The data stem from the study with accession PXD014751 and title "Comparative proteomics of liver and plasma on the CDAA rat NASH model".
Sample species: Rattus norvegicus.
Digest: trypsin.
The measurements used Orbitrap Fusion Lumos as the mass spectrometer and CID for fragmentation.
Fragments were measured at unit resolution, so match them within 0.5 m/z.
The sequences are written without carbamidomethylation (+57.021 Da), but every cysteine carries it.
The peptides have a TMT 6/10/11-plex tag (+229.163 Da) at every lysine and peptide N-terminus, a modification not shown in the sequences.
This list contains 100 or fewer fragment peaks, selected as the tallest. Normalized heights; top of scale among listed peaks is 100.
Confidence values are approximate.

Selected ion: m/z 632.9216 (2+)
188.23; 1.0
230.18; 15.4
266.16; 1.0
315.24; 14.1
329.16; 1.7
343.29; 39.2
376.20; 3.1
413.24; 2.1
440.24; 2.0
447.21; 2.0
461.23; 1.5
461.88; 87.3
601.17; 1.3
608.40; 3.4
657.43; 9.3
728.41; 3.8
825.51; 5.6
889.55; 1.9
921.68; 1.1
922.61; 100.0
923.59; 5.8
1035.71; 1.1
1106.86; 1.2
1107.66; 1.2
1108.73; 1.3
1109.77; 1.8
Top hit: IPPAPLAK [0.99]
PTMs: only the fixed ones
Chemical formula: C55[13C]8H107N11[15N]2O13
Theoretical neutral mass: 1263.8320 Da
Error: -2.7 ppm
Intensity explained: 90%
Backbone bonds with an ion: 6 of 7
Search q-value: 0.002
From protein: Hydroxymethylglutaryl-CoA synthase, mitochondrial (Hmgcs2, P22791)
Taxon: Rattus norvegicus
Measured neutral mass: 1263.829 Da
Specificity: one end was not made by the enzyme
Annotation:
376.20 → y1
447.21 → y2
657.43 → y4
728.41 → y5
825.51 → y6
413.24 → y6^2+
922.61 → y7
461.88 → y7^2+
343.29 → b1
440.24 → b2
608.40 → b4
889.55 → b7
315.24 → a1
923.59 → y7 iso1